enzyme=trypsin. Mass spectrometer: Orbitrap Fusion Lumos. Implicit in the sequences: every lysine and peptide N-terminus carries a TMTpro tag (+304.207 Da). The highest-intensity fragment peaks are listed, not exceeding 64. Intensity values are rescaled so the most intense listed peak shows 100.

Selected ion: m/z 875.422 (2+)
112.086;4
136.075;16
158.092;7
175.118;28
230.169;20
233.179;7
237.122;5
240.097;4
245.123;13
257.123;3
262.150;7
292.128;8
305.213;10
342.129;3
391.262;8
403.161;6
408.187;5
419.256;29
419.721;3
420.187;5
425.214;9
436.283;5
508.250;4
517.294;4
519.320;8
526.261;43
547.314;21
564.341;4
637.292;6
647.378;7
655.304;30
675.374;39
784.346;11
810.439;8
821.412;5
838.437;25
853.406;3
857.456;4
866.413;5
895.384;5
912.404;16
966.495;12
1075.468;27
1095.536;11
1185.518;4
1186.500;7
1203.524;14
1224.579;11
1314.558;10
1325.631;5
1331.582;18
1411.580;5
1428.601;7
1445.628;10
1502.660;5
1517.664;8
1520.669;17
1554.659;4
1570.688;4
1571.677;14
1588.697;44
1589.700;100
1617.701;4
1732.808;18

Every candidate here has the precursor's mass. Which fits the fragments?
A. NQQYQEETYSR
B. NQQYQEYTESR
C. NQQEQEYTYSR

Answer: A

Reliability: very strong, 99%
Annotated peaks: y_4 = 526.261, b_3 = 675.374, y_5 = 655.304, b_1 = 419.256, y_1 = 175.118, y_8 = 1075.468, b_4 = 838.437, b_2 = 547.314, y_10 = 1331.582, y_7 = 912.404, Y immonium = 136.075, y_9 = 1203.524, y_2-NH3 = 245.123, b_5 = 966.495, b_6 = 1095.536, b_7 = 1224.579, y_6 = 784.346, y_10-NH3 = 1314.558, cleaved tag = 305.213, y_3 = 425.214, int. QY = 292.128, a_4 = 810.439, a_1 = 391.262, a_2 = 519.320, y_2 = 262.150, a_3 = 647.378, y_9-NH3 = 1186.500, y_1-NH3 = 158.092, y_5-H2O = 637.292, p-H2O++ = 866.413, y_3-NH3 = 408.187, y_7-NH3 = 895.384, int. QQY = 420.187, b_4-NH3 = 821.412, b_8 = 1325.631, y_4-H2O = 508.250, R-NH3 immonium = 112.086, y_9-H2O = 1185.518, int. QQ = 257.123